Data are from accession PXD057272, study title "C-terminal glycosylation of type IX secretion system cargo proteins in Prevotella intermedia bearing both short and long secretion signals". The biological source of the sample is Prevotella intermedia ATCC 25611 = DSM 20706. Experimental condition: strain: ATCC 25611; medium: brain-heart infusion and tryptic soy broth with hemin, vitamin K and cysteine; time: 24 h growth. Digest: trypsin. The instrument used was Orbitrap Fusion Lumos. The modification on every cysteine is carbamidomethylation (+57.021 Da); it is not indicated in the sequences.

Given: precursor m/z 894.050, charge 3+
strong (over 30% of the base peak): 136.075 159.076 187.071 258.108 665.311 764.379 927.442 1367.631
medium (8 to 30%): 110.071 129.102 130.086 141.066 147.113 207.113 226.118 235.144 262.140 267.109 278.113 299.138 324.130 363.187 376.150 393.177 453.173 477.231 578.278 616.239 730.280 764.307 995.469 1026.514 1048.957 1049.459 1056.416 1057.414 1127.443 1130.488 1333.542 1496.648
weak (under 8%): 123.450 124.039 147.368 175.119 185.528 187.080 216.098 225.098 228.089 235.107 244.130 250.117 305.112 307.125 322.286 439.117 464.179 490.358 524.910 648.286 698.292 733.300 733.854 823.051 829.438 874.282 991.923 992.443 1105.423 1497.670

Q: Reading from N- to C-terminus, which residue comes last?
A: Lysine, symbol K.

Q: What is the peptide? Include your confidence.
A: GEAYYNYGEHEPDEVYVSTNTDK - 99%

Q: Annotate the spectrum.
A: 110.071 -> immonium H, 129.102 -> y1-H2O, 130.086 -> y1-NH3, 136.075 -> immonium Y, 147.113 -> y1, 159.076 -> a2, 187.071 -> b2, 207.113 -> internal-AY-CO, 216.098 -> internal-TN, 235.107 -> internal-AY, 244.130 -> y2-H2O, 250.117 -> internal-YN-CO, 258.108 -> b3, 262.140 -> y2, 267.109 -> internal-EH, 278.113 -> internal-YN, 324.130 -> internal-GEH, 363.187 -> y3, 453.173 -> internal-GEHE, 464.179 -> internal-NYGE, 477.231 -> y4, 578.278 -> y5, 648.286 -> y6-NH3, 665.311 -> y6, 764.379 -> y7, 927.442 -> y8, 1026.514 -> y9, 1048.957 -> y18^2+, 1049.459 -> y18^2+ isotope, 1130.488 -> y19^2+, 1367.631 -> y12

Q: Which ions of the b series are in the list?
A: b2 and b3.

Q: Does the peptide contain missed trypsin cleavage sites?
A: Zero missed sites.

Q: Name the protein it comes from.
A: Alpha-2-macroglobulin (CLI71_08720, A0A2A6EEH8), residues 443 to 465 (shared; other genes: 10).